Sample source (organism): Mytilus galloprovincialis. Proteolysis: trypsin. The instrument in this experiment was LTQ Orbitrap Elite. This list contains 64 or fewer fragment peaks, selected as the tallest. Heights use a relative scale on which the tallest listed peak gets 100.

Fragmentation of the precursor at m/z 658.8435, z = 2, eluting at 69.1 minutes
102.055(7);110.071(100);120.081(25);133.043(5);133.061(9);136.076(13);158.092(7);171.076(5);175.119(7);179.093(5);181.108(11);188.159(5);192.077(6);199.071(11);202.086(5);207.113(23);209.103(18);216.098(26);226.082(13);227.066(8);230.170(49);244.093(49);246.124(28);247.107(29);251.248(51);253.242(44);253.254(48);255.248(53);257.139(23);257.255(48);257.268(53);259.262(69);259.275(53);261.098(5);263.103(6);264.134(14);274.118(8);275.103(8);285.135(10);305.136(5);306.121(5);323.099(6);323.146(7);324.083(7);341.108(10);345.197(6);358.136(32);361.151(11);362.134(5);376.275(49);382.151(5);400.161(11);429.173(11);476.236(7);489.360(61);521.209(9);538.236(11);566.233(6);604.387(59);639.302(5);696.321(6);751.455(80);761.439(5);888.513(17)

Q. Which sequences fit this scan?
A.
1) NENAHFDIK[TMT6plex]	0.99

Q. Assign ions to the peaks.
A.
* 102.055 = E immonium
* 110.071 = H immonium
* 120.081 = F immonium
* 216.098 = a2
* 226.082 = b2-H2O
* 227.066 = b2-NH3
* 230.170 = whole tag
* 244.093 = b2
* 275.103 = b5-NH3++
* 323.146 = NAH internal
* 341.108 = b3-NH3
* 358.136 = b3
* 376.275 = y1
* 400.161 = HFD internal
* 429.173 = b4
* 489.360 = y2
* 538.236 = a5
* 566.233 = b5
* 604.387 = y3
* 751.455 = y4
* 888.513 = y5